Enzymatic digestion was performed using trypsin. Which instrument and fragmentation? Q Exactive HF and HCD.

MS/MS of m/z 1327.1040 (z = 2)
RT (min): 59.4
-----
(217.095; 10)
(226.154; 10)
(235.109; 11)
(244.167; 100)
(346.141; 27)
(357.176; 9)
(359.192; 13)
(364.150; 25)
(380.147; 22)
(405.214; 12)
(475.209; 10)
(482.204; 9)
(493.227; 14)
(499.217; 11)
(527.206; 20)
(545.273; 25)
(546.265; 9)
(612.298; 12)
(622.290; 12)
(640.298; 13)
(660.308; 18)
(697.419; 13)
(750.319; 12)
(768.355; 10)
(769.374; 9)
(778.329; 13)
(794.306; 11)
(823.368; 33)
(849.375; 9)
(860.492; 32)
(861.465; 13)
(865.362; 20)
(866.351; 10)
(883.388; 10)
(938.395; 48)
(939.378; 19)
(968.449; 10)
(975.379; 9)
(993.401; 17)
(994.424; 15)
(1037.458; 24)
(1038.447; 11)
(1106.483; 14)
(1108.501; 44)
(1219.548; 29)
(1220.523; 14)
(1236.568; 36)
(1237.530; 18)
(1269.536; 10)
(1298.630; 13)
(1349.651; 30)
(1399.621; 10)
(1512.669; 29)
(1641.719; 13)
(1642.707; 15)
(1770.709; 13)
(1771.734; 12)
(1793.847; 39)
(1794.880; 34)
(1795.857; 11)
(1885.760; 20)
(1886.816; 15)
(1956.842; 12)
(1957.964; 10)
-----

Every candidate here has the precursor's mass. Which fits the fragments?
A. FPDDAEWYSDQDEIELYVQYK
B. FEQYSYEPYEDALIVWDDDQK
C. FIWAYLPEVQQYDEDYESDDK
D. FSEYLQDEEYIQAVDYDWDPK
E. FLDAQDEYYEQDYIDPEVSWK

FSEYLQDEEYIQAVDYDWDPK, option D. Totals of matched b and y ions: 0 for A, 0 for B, 0 for C, 17 for D and 0 for E.

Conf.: 99%
Fragment matches:
244.167 → y2
938.395 → y7
1108.501 → y9
1236.568 → y10
823.368 → y6
1349.651 → y11
1219.548 → y10-NH3
346.141 → b3-H2O
545.273 → y4
364.150 → b3
1037.458 → y8
380.147 → int SEY
865.362 → b7-H2O
527.206 → b4
660.308 → y5
994.424 → b8-H2O
1641.719 → y13
359.192 → y3
640.298 → b5
622.290 → b5-H2O
405.214 → int YLQ
235.109 → b2
499.217 → a4
217.095 → b2-H2O
1399.621 → b11-H2O
768.355 → b6
883.388 → b7
866.351 → b7-NH3
226.154 → y2-H2O
357.176 → int LQD